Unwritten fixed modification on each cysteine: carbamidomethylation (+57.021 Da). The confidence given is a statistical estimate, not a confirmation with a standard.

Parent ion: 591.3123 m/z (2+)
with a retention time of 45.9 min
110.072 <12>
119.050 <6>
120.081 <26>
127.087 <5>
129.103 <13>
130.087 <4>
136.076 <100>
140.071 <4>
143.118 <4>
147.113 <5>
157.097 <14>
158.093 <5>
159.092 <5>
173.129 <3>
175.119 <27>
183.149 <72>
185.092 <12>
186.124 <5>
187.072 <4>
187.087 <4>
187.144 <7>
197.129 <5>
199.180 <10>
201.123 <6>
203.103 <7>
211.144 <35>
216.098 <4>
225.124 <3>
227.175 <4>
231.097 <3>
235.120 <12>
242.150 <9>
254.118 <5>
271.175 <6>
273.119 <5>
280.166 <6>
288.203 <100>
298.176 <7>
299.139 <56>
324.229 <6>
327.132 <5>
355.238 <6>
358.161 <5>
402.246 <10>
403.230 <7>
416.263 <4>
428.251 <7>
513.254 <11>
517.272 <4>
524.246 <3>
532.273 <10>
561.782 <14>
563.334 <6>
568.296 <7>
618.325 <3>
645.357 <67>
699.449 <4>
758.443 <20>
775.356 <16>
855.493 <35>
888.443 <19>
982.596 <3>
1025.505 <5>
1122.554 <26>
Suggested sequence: YYPLIEDLR [confident]
Mods: none
Monoisotopic mass: 1180.6128 Da
Precursor mass error: -2.3 ppm
Intensity explained: 63%
Backbone bonds with an ion: 7 of 8
Protein match: Keratin, type I cytoskeletal 12 (KRT12, Q99456)
Species: Homo sapiens
Observed mass: 1180.610 Da
Matched peaks: {"288.203": "y2", "136.076": "imm. Y", "183.149": "internal-PL-28", "645.357": "y5", "299.139": "a2", "211.144": "internal-PL", "855.493": "y7", "175.119": "y1", "758.443": "y6", "199.180": "internal-LI-28", "532.273": "y4", "568.296": "internal-PLIED", "403.230": "y3", "428.251": "y7^2", "271.175": "y2-17", "324.229": "internal-PLI", "327.132": "b2", "158.093": "y1-17", "358.161": "internal-IED", "227.175": "internal-LI"}

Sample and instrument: The analysed material came from Homo sapiens. Proteolysis was carried out with trypsin. These are HCD spectra.